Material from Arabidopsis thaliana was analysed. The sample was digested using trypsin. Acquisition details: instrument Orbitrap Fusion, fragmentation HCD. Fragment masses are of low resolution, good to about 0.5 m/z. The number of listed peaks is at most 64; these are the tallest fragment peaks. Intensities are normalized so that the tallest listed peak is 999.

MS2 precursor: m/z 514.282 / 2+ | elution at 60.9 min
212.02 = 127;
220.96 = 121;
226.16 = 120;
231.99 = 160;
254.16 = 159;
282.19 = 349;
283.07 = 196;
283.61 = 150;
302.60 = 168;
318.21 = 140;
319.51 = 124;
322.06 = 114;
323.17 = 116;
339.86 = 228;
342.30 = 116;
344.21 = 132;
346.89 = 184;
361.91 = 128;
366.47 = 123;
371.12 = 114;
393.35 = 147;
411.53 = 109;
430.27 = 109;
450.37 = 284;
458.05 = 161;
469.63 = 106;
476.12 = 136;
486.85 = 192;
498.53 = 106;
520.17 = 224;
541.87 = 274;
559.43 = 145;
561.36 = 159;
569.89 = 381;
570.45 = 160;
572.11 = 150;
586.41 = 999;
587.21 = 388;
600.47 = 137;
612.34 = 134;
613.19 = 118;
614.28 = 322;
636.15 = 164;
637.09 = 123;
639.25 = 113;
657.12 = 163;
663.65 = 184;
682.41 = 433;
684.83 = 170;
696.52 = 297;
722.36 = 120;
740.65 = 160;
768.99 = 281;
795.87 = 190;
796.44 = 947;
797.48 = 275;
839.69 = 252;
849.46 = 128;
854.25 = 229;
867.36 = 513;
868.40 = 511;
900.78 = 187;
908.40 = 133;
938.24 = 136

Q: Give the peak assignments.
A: y3 at 231.99; y7 at 570.45; b3 at 254.16; b5 at 458.05; b7 at 586.41; b9 at 796.44; b10 at 867.36; b10-18 at 849.46; a3 at 226.16; a5 at 430.27; b7 iso1 at 587.21; b9 iso1 at 797.48

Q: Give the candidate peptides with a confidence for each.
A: GPVFGGAPIAAA
How sure: secure

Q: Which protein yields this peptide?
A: UBP1-associated protein 2A (UBA2A, Q9LES2), residues 218 to 229.

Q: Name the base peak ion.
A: mz=586.41; ion=b7; description=the first 7 residues (GPVFGGA), charge 1+